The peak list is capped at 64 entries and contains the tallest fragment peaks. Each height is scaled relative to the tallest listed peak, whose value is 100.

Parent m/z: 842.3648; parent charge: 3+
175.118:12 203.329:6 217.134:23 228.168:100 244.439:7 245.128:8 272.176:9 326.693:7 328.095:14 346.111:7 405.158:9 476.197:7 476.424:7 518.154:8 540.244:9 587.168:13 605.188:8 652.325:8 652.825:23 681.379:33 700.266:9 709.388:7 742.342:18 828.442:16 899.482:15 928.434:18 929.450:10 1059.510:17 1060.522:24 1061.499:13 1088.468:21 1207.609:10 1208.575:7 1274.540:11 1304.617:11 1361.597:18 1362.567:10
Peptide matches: {"C[Pyro-carbamidomethyl]TTDGSLFWISWC[Carbamidomethyl]SVTTSYDR": "70%"}
Observed mass: 2524.073 Da
Peak identities: [(175.118, "y1 +R"), (540.244, "y4 +SYD"), (742.342, "y6 +TT"), (928.434, "y8 +SV"), (1088.468, "y9 +C[Carbamidomethyl]"), (1274.540, "y10 +W"), (1361.597, "y11 +S"), (346.111, "b3 +C[Pyro-carbamidomethyl]TT"), (518.154, "b5 +DG"), (605.188, "b6 +S"), (328.095, "b3-H2O"), (587.168, "b6-H2O"), (700.266, "b7-H2O")]

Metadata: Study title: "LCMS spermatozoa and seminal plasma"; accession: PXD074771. The sample was prepared from Equus caballus. Paired proteomic comparison of seminal plasma and spermatozoa fractions obtained from the same ejaculates of adult stallions. The aim is to compare abundance-based functional specialization between the two semen compartments. The sample: material: seminal plasma. Proteolysis was carried out with trypsin. MS/MS on Q Exactive HF, fragmentation by HCD.